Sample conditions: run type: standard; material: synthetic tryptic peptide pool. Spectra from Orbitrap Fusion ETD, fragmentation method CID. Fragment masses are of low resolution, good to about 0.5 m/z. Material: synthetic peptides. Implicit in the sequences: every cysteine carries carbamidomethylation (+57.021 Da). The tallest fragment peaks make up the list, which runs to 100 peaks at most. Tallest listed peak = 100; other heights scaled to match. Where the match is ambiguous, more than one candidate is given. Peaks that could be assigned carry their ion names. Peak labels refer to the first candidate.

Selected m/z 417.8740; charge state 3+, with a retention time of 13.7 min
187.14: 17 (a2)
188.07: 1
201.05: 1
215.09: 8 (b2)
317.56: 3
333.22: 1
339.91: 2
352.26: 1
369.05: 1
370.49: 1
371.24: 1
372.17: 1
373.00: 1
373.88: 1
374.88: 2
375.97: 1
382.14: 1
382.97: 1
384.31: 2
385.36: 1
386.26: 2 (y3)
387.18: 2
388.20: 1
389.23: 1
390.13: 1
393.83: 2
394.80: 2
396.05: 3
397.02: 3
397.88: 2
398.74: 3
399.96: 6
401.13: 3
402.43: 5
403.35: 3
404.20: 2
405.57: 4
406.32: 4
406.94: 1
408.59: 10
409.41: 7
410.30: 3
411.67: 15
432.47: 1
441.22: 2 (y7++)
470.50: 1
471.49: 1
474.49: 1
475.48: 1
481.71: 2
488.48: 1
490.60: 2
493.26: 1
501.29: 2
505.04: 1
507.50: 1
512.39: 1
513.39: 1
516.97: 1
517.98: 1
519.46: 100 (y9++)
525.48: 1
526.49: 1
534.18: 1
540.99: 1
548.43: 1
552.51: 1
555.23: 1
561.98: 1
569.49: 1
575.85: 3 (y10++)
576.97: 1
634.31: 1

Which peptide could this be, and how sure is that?
TLGVQHDDNPR (confidence 0.99)